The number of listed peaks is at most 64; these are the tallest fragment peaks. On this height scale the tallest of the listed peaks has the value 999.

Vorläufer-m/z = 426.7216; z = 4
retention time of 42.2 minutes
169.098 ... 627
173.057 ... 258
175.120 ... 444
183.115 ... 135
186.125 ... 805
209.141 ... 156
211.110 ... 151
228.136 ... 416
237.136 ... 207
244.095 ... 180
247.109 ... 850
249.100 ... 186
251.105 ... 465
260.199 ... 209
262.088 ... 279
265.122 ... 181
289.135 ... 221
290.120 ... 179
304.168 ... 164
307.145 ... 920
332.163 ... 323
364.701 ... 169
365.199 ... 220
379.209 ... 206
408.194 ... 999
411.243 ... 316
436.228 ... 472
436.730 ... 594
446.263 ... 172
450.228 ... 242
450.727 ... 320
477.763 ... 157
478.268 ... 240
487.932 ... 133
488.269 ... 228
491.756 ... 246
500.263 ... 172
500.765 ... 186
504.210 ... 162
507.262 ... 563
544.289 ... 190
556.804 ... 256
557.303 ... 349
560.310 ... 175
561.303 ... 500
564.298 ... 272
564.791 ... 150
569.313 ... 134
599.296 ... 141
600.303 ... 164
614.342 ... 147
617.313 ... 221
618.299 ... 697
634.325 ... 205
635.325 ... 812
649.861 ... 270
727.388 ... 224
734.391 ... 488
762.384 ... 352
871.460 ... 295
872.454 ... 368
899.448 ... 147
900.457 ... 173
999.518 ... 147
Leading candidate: AGDYK[Carbamidomethyl]IQHVQVTC[Carbamidomethyl]K
Certainty: moderate, 65%
Alternatives: none of these, very weak, 35%
Measured neutral mass: 1702.857 Da
Fragment matches:
b3	244.095
y2-H2O	289.135
y2-NH3	290.120
y2	307.145
internal QHV	365.199
internal IQH	379.209
y3	408.194
y7²⁺	436.228
y8²⁺	500.263
y8²⁺+i	500.765
y4	507.262
y9²⁺	556.804
y9²⁺+i	557.303
b10²⁺	599.296
y5-H2O	617.313
y5-NH3	618.299
y5	635.325
y6	734.391
y7	871.460
y8	999.518

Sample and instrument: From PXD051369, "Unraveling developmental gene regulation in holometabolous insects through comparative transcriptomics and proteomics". Organism of origin: Bombyx mori. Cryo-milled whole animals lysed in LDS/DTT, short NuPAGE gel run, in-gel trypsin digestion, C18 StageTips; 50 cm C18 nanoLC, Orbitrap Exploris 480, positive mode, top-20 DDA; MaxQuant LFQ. Sample conditions: material: whole animal; time: egg, freshly laid (white); stage: egg. Digestion: trypsin. Instrument used: Orbitrap Exploris 480. Fragmentation used: HCD.